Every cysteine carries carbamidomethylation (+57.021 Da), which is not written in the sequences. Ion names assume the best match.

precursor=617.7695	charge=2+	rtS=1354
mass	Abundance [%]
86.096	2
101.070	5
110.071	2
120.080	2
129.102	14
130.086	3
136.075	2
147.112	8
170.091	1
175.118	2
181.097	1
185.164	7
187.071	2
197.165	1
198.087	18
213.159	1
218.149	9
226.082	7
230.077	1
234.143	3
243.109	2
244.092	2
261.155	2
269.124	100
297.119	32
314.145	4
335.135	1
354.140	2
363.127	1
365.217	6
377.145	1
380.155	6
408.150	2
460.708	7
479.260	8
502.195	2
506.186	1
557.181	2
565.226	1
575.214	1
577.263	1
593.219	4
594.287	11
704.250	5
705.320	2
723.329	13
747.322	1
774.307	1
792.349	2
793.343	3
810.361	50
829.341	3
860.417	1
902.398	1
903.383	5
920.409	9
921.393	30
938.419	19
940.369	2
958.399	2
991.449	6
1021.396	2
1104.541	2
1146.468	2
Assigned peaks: a4 269.124, y7 810.361, b4 297.119, y8-NH3 921.393, y8 938.419, a3 198.087, y1-H2O 129.102, y6 723.329, y5 594.287, y2 218.149, y8-H2O 920.409, y4 479.260, y1 147.112, b3 226.082, y8-H2O++ 460.708, y3 365.217, y9-H2O 991.449, imm(Q) 101.070, y1-NH3 130.086, y11-NH3 1146.468, int N(-nh3)GAQ 354.140, b5-NH3 408.150, imm(F) 120.080, y7-H2O 792.349, y6-H2O 705.320, y5-NH3 577.263, int EDNF 506.186, int DNF 377.145, int DN 230.077
Top hit: AN(-nh3)GAQSEDNFAK, probability 0.70; another sequence or form, probability 0.30
Neutral mass: 1233.524 Da

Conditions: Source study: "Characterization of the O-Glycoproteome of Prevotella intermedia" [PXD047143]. Source species: Prevotella intermedia ATCC 25611 = DSM 20706. Sample conditions: strain: ATCC 25611. Digestion enzyme: trypsin. Run on Orbitrap Fusion Lumos.